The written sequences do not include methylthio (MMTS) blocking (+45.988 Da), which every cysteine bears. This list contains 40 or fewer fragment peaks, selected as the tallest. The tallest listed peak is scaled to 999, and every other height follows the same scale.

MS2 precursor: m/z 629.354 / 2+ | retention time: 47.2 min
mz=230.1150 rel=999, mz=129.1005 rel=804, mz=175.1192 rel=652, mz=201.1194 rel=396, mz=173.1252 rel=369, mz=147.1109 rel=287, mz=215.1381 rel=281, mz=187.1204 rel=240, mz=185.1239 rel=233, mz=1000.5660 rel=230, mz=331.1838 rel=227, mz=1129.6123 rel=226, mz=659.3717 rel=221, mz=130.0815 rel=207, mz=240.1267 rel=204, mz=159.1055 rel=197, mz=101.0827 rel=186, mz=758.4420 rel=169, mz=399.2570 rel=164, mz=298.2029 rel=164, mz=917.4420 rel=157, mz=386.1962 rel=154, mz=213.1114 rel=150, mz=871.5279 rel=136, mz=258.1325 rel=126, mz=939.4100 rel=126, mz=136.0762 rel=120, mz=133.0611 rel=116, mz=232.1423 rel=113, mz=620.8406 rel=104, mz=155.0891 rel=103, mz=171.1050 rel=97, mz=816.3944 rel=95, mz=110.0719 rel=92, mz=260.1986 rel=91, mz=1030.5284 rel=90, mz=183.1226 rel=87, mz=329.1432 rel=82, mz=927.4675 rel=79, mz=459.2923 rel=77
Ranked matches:
  KEELVAEQAIK, 50%
  KEELVAEQALK, 50%
Peak identities (top candidate):
y1: 147.11
y2: 260.20
y4: 459.29
y6: 659.37
y7: 758.44
y8: 871.53
y9: 1000.57
y10: 1129.61
b8: 927.47
y1-18: 129.10
prec-17^2+: 620.84

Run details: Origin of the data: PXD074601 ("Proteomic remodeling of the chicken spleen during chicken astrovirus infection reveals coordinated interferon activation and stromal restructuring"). Sample source (organism): Gallus gallus. Recorded for this sample: strain: specific-pathogen-free White Leghorn; material: spleen; time: 4 days post-infection. Enzymatic digestion was performed using trypsin. The mass spectrometer was Q Exactive.